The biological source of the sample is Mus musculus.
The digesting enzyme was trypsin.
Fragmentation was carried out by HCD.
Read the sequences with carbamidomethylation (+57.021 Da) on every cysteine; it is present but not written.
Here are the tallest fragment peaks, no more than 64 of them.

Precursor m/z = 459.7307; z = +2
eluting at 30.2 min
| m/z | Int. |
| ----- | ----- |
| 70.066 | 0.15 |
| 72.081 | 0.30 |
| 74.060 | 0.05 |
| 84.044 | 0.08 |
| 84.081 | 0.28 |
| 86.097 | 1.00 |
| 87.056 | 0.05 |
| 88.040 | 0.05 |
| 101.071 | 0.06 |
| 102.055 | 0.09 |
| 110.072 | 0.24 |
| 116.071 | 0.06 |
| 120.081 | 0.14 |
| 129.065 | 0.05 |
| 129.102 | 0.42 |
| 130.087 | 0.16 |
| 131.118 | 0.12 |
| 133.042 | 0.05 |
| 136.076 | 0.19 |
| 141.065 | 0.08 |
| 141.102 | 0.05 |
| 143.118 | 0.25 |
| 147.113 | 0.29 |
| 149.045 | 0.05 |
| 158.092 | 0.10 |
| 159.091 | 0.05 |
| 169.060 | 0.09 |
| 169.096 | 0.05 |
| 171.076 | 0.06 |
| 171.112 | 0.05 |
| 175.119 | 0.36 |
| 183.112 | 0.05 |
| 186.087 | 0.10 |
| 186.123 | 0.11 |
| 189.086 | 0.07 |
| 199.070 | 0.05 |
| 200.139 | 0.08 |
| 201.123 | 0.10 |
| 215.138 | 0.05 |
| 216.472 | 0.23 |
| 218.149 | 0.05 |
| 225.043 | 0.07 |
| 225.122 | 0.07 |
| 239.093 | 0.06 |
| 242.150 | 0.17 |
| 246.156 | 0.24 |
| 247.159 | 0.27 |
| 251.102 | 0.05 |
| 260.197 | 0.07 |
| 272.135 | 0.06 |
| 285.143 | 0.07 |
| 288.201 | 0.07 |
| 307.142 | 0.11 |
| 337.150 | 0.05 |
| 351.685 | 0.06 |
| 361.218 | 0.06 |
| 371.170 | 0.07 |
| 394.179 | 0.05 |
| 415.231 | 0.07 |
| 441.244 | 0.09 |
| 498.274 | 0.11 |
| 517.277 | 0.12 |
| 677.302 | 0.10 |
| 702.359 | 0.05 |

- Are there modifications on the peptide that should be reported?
  None.

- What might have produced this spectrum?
  IQCPLCK, probability 0.90

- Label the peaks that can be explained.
  70.07: imm(P), 84.04: imm(Q-NH3), 84.08: imm(K-NH3), 86.10: imm(L/I), 101.07: imm(Q), 129.10: y1-H2O, 130.09: y1-NH3, 133.04: imm(C(cam)), 147.11: y1, 225.12: b2-NH3, 242.15: b2, 307.14: y2, 371.17: CPL internal, 517.28: y4, 677.30: y5